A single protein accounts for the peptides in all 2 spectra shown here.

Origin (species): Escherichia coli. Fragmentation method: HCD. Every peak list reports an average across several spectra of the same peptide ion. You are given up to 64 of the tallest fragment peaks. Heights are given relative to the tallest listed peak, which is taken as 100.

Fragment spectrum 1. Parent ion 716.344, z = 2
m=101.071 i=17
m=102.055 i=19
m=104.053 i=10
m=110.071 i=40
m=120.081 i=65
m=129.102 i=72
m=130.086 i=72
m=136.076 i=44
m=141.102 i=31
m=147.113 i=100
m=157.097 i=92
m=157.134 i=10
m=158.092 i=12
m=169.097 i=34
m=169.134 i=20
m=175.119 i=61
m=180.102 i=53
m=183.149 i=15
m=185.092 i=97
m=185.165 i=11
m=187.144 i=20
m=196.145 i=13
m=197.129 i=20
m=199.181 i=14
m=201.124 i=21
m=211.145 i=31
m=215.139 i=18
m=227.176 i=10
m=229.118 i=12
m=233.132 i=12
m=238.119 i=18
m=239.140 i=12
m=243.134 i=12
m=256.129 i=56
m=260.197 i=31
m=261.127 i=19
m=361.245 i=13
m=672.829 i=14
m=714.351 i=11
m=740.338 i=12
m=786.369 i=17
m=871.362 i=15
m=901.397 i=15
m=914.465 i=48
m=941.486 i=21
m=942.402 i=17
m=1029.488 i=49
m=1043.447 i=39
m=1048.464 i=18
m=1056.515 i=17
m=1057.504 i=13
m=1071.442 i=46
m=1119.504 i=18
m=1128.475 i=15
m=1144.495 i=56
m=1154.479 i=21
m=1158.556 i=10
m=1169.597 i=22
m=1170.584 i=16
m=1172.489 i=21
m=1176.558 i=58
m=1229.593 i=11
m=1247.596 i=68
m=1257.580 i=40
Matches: {"SPAFDSIMAETLK with a sodium ion in place of a proton (+21.982 Da) (unlocalised)": 0.99}
Fragment ions: [(102.06, "E immonium"), (104.05, "M immonium"), (120.08, "F immonium"), (129.10, "y1-H2O"), (130.09, "y1-NH3"), (141.10, "int(PA-CO)"), (147.11, "y1"), (157.10, "a2"), (169.10, "int(PA)"), (185.09, "b2"), (187.14, "int(TL-CO)"), (197.13, "int(TL-H2O)"), (201.12, "int(SI)"), (215.14, "int(TL)"), (238.12, "b3-H2O"), (256.13, "b3"), (260.20, "y2"), (361.25, "y3"), (672.83, "y12 2+"), (871.36, "b8"), (942.40, "b9"), (1029.49, "y9"), (1043.45, "a10"), (1071.44, "b10"), (1144.50, "a11"), (1154.48, "b11-H2O"), (1158.56, "y10-H2O"), (1172.49, "b11"), (1176.56, "y10"), (1229.59, "y11-H2O"), (1247.60, "y11")]

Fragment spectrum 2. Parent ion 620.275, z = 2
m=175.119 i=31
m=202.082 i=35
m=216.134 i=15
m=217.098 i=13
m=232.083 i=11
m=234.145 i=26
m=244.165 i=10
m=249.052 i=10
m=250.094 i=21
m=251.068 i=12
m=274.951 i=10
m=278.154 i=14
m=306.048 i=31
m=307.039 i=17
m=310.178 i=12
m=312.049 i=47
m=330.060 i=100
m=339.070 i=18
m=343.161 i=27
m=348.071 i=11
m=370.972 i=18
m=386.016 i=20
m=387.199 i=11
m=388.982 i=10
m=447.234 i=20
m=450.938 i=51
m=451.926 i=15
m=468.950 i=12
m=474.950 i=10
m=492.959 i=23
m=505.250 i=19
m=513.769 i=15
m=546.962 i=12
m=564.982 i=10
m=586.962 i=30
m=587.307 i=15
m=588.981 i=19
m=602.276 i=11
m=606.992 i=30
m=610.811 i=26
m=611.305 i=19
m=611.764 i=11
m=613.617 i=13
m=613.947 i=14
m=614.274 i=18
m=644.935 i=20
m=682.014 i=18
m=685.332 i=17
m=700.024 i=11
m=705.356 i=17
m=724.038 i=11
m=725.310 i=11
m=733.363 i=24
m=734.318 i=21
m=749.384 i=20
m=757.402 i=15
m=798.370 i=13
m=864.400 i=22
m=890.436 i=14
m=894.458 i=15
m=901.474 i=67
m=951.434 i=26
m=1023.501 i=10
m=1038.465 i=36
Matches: {"SNSSMNTAHYK": 0.99}
Fragment ions: [(202.08, "b2"), (310.18, "y2"), (447.23, "y3"), (611.76, "parent-NH3 2+"), (733.36, "y6"), (864.40, "y7"), (951.43, "y8"), (1038.47, "y9")]

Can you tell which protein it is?
Periplasmic oligopeptide-binding protein OppA (oppA, P23843).

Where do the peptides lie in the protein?
SNSSMNTAHYK (458-468), SPAFDSIMAETLK (469-481).

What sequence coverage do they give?
24 of 543 residues, which is 4%.